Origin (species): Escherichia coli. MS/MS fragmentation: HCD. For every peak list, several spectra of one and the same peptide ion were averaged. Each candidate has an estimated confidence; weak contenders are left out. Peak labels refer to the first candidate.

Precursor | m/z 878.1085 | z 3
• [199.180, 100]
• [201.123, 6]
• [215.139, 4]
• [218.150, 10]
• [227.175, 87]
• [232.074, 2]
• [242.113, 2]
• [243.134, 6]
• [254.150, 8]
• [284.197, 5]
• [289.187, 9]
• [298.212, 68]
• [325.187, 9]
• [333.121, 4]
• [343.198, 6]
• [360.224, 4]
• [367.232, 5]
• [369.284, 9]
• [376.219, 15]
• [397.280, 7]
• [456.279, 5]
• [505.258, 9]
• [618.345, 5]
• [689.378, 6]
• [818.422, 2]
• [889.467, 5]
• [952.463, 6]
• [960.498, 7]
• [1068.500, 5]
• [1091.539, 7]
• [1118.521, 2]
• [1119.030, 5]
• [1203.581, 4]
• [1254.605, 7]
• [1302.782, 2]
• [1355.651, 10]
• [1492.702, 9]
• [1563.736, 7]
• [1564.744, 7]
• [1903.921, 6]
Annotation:
218.150 → y2 +AK
289.187 → y3 +A
376.219 → y4 +S
505.258 → y5 +E
618.345 → y6 +L
689.378 → y7 +A
818.422 → y8 +E
889.467 → y9 +A
960.498 → y10 +A
1091.539 → y11 +M
1254.605 → y12 +Y
1355.651 → y13 +T
1492.702 → y14 +H
1563.736 → y15 +A
1903.921 → y19
952.463 → y19++
1118.521 → y22++ +TAC[Carbamidomethyl]
1203.581 → y24++ +AV
227.175 → b2 +II
298.212 → b3 +A
397.280 → b4 +V
201.123 → y2-NH3
199.180 → a2
369.284 → a4
215.139 → internal LE-CO
232.074 → internal AC[Carbamidomethyl]
242.113 → internal PSG
243.134 → internal LE
284.197 → internal IAV
333.121 → internal TAC[Carbamidomethyl]
343.198 → internal AVTA
1119.030 → y22++ isotope
1564.744 → y15 isotope
Match: IIAVTAC[Carbamidomethyl]PSGVAHTYMAAEALESAAK (confidence 99%)
Modifications: carbamidomethylation on C7 | Calculated monoisotopic mass: 2631.3037 Da | Cleavages seen: 18 of 25 | Source protein: PTS system fructose-like EIIB component 2 (frwB, P69816) | Taxon: Escherichia coli